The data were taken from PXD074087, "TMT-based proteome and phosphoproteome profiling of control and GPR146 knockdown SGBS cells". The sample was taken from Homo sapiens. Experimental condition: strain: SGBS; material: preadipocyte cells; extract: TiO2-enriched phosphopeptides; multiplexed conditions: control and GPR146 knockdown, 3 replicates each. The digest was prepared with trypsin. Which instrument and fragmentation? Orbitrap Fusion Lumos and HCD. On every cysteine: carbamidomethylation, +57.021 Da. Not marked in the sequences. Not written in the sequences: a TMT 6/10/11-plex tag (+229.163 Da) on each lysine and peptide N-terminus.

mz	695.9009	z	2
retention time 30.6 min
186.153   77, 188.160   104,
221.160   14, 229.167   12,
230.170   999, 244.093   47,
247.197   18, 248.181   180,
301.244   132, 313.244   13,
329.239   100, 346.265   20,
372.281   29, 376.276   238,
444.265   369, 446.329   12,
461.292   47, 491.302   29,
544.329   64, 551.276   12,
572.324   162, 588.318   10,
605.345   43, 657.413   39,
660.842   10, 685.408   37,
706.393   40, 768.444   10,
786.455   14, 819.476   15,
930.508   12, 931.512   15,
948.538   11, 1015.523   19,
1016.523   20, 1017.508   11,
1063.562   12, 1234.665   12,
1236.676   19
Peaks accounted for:
376.276,y1
491.302,y2
605.345,y3
706.393,y4
819.476,y5
329.239,b1
444.265,b2
572.324,b3
685.408,b4
786.455,b5
1015.523,b7
588.318,y3-NH3
930.508,y6-NH3
768.444,b5-H2O
301.244,a1
544.329,a3
657.413,a4
244.093,int. DQ
230.170,whole tag
1016.523,b7 iso1
Peptide candidates: {"VDQLTNDK": "very strong"}
Mods: only the fixed ones
Chemical formula: C54[13C]8H105N13[15N]2O20
Precursor error: +0.2 ppm
Bonds covered: 7 of 7
Species: Homo sapiens
Specificity: one end was not made by the enzyme